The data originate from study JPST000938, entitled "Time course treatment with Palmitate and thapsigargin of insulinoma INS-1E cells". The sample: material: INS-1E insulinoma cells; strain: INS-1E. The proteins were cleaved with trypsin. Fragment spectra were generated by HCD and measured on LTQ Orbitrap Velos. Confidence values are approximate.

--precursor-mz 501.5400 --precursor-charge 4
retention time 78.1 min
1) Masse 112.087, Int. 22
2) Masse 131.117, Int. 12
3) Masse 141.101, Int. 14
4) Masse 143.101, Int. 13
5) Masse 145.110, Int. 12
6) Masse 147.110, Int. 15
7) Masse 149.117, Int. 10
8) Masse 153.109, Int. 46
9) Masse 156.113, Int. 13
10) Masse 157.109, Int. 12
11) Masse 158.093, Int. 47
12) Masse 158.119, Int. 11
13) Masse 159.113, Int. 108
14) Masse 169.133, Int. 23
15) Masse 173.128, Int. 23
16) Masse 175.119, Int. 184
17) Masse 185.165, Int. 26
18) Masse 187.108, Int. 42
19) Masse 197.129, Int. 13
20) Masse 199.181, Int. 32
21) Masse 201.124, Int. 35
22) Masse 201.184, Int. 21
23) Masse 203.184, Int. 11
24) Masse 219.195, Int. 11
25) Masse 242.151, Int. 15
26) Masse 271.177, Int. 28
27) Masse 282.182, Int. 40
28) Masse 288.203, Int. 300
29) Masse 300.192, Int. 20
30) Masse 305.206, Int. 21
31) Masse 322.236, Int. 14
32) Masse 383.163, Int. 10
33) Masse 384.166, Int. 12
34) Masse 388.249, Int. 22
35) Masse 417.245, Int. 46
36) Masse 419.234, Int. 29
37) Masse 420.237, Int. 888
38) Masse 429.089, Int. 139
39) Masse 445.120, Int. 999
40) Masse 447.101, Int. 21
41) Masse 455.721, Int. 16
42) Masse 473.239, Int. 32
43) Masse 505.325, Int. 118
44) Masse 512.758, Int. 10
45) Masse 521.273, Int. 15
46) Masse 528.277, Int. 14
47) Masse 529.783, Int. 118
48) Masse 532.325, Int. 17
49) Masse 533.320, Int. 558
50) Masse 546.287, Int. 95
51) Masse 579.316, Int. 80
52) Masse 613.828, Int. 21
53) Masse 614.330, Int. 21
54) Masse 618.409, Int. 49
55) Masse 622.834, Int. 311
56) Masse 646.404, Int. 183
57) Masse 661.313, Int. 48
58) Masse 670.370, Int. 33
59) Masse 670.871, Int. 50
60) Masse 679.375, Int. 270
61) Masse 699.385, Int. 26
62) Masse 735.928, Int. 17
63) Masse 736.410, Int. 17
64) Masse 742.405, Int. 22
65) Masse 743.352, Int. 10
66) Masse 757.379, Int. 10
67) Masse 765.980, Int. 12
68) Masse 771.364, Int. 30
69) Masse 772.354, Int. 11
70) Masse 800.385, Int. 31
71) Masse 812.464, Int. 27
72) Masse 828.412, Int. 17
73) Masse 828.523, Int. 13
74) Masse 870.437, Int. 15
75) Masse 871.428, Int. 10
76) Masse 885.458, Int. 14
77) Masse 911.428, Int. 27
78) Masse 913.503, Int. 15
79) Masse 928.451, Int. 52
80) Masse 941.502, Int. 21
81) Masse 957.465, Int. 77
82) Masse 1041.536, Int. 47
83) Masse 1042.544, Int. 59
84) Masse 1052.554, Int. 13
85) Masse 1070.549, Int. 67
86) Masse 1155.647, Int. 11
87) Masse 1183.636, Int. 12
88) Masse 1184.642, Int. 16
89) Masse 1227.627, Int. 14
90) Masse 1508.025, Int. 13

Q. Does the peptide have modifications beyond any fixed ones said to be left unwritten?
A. The answer is yes: an iTRAQ 8-plex tag on the N-terminus.

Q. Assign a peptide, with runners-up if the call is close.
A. (+304.21)-DLILSVLQRDEELR [99%]

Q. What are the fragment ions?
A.
  112.087 Imm-R-NH3
  157.109 y1-H2O
  158.093 y1-NH3
  159.113 internal-SV-CO
  173.128 internal-LS-CO
  175.119 y1
  187.108 internal-SV
  201.124 internal-LS
  242.151 internal-LQ
  271.177 y2-NH3
  282.182 internal-LSV-H2O
  288.203 y2
  300.192 internal-LSV
  417.245 y3
  420.237 b1
  473.239 y7^2
  505.325 a2
  521.273 y8-NH3^2
  528.277 y4-H2O
  529.783 y8^2
  533.320 b2
  546.287 y4
  579.316 y9^2
  613.828 y10-H2O^2
  614.330 y10-H2O^2 isotope
  618.409 a3
  622.834 y10^2
  646.404 b3
  661.313 y5
  670.370 y11-H2O^2
  670.871 y11-H2O^2 isotope
  679.375 y11^2
  800.385 y6-NH3
  828.523 b5-H2O
  928.451 y7-NH3
  1041.536 y8-NH3
  1042.544 y8-NH3 isotope
  1227.627 y10-NH3

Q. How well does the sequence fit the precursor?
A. Compared with the calculated m/z (501.5414), the error amounts to -2.8 ppm.

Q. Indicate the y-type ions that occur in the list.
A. y1, y2, y3, y4, y5, y7, y8, y9, y10 and y11.

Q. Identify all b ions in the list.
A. b1, b2 and b3.

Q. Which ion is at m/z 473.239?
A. The ion at m/z 473.239 is y7^2, corresponding to the last 7 residues (QRDEELR), charge 2+.